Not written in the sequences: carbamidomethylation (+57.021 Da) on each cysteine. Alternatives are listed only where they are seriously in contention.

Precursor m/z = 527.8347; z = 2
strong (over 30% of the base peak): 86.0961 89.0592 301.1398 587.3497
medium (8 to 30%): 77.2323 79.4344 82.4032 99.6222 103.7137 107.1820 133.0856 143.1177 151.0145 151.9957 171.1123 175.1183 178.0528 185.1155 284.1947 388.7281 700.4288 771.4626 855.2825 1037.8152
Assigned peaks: y1 at 175.1183, y5 at 587.3497, y6 at 700.4288, y7 at 771.4626, b2 at 171.1123, b3 at 284.1947, a2 at 143.1177, Imm-L/I at 86.0961
Assignment: GILALVEALR
Confidence: 0.99
Could also be: none found
Modifications: none
Precursor error: +0.2 ppm
Backbone bonds with an ion: 5 of 9
From protein: Tropomodulin-2 (Tmod2, Q9JKK7)
Location: 270-279
Protein's organism: Mus musculus
Measured neutral mass: 1053.655 Da
Termini: one end was not made by the enzyme

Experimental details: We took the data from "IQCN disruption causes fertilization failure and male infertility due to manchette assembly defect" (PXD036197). organism=Mus musculus. Sample conditions: strain: C57BL/6J; material: testis; time: 8 weeks of age; extract: calmodulin immunoprecipitation eluate. Proteins were digested with trypsin. Instrument for these spectra: Q Exactive HF. Peaks come from MaxQuant's processed lists, in which most multiply charged fragments are given as 1+.